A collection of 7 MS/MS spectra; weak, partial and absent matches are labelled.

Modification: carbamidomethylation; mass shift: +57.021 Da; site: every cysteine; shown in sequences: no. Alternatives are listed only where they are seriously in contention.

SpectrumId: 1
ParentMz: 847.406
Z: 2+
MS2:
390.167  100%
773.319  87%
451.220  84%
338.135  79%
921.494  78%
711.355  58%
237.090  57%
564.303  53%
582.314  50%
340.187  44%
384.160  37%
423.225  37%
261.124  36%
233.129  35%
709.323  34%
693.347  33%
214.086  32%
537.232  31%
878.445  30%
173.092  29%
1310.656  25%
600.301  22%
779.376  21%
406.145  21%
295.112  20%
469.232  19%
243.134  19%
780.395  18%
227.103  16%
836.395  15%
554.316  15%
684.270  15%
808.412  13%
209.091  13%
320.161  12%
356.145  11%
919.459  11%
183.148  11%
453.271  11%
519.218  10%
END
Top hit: EPELLEPIPYEFM[Oxidation]A (high)
Formula: C79H116N14O25S; Order not shown by the fragments: E1-P2, P9-E11, M13-A14
Ions assigned: 173.092 = y2-CH4SO | 209.091 = b2-H2O | 227.103 = b2 | 233.129 = internal PY-CO | 237.090 = y2 | 243.134 = internal EL | 261.124 = internal PY | 295.112 = internal FM[Oxidation] | 320.161 = y3-CH4SO | 338.135 = b3-H2O | 340.187 = internal PEL | 356.145 = b3 | 384.160 = y3 | 390.167 = internal PYE | 451.220 = b4-H2O | 453.271 = internal PELL | 469.232 = b4 | 537.232 = internal PYEF | 554.316 = a5 | 564.303 = b5-H2O | 582.314 = b5 | 600.301 = internal PIPYE | 684.270 = internal PYEFM[Oxidation] | 693.347 = b6-H2O | 709.323 = y6-CH4SO | 711.355 = b6 | 773.319 = y6 | 808.412 = b7 | 919.459 = y8-CH4SO | 921.494 = b8 | 1310.656 = b11

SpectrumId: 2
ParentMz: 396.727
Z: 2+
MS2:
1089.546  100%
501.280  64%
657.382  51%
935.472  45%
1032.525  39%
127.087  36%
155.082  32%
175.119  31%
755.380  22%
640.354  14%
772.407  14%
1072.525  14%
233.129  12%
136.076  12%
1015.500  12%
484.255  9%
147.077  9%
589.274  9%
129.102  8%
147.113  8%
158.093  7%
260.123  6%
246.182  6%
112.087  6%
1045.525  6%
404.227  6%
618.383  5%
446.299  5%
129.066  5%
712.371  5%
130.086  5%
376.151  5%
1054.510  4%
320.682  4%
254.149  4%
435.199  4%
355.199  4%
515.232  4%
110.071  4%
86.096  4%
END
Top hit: SSTASLVK (fairly high)
Formula: C33H61N9O13; Order not shown by the fragments: T3-A4, S5-L6
Ions assigned: 86.096 = immonium L/I | 129.102 = y1-H2O | 130.086 = y1-NH3 | 147.077 = a2 | 147.113 = y1 | 246.182 = y2 | 446.299 = y4 | 618.383 = y6

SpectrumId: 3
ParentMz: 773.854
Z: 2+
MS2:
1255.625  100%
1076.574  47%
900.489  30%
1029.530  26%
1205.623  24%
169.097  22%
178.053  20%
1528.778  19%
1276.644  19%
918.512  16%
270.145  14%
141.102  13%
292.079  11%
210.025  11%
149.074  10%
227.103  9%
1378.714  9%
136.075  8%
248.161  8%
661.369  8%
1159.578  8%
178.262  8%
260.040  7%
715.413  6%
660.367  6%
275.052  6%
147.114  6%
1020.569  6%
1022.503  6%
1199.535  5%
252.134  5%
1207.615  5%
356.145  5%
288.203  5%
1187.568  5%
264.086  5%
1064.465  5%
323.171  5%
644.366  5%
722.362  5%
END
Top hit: MCPEEGGAAGLGELR (fairly high)
Formula: C62H103N19O23S2; Order not shown by the fragments: M1-C2, P3-E4, G6-A8, G10-E13, L14-R15
Ions assigned: 264.086 = a2 | 288.203 = y2 | 292.079 = b2 | 356.145 = internal PEE | 644.366 = y6 | 715.413 = y7 | 900.489 = y10 | 1029.530 = y11 | 1255.625 = y13

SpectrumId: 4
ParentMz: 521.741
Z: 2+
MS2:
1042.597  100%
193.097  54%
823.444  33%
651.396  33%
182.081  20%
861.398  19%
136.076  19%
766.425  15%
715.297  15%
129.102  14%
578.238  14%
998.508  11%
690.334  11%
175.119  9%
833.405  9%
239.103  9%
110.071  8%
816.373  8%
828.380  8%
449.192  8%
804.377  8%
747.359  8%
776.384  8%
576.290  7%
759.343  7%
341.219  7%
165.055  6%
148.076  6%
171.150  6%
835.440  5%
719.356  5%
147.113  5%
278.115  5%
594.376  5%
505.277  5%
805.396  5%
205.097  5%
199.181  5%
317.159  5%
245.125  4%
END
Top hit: VDLHEGCGR (fairly high)
Formula: C41H67N15O15S; Order not shown by the fragments: V1-D2, G6-G8
Ions assigned: 110.071 = immonium H | 175.119 = y1 | 317.159 = b6-H2O²⁺ | 449.192 = y4 | 578.238 = y5 | 715.297 = y6 | 828.380 = y7

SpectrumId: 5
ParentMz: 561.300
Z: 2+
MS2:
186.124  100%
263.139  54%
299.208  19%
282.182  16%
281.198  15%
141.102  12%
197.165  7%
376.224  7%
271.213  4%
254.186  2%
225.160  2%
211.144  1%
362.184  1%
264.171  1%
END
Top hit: [Gln->pyro-Glu]-QLHLAEAQTK (low)
Ions assigned: 362.184 = b3 | 376.224 = y3

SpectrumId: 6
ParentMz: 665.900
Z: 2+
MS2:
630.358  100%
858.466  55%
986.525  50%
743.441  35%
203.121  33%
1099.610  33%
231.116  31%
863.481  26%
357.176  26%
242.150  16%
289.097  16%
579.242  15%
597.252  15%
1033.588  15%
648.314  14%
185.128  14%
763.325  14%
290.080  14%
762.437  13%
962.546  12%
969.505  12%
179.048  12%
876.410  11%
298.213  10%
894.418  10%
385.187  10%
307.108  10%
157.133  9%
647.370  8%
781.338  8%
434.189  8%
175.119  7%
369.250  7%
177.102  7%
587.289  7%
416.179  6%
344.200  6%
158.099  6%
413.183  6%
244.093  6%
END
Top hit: AIIAVTGASSVTLK (fairly high)
Formula: C59H107N15O19; Order not shown by the fragments: A1-I2, G7-K14
Ions assigned: 157.133 = a2 | 185.128 = b2 | 298.213 = b3 | 344.200 = y7-H2O²⁺ | 369.250 = b4 | 762.437 = y8 | 863.481 = y9 | 962.546 = y10 | 1033.588 = y11

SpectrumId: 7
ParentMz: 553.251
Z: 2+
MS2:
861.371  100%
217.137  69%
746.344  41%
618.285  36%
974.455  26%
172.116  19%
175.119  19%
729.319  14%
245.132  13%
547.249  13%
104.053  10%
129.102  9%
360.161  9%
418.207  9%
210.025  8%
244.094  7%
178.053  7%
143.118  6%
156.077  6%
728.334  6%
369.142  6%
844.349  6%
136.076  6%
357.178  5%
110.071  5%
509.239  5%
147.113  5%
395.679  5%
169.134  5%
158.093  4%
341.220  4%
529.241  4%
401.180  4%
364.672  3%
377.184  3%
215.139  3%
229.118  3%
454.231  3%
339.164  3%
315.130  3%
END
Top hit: MLDQAENER (high)
Formula: C43H72N14O18S; Order not shown by the fragments: N7-E8
Ions assigned: 104.053 = immonium M | 158.093 = y1-NH3 | 175.119 = y1 | 217.137 = a2 | 229.118 = internal LD | 244.094 = internal DQ | 245.132 = b2 | 315.130 = internal DQA | 357.178 = internal LDQ | 360.161 = b3 | 364.672 = y6-H2O²⁺ | 401.180 = y3-NH3 | 418.207 = y3 | 529.241 = y4-H2O | 547.249 = y4 | 618.285 = y5 | 728.334 = y6-H2O | 729.319 = y6-NH3 | 746.344 = y6 | 844.349 = y7-NH3 | 861.371 = y7 | 974.455 = y8

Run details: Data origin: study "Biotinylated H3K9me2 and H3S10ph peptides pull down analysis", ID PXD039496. Sample source (organism): Mus musculus. Mouse spermatogonial stem cells were differentiated in vitro for 48 h by co-culture with testicular somatic cells, and lysates were used for pull-down with biotinylated histone H3 peptides. Unmodified H3, H3K9me2 and H3S10ph peptide baits (three replicates each) were compared to identify modification-specific binding proteins. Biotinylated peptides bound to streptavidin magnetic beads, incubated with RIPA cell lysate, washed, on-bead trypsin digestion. Enzyme used for proteolysis: trypsin. The experiment used Orbitrap Fusion Lumos as its mass spectrometer. Charge deconvolution was applied to those fragments whose charge was readable.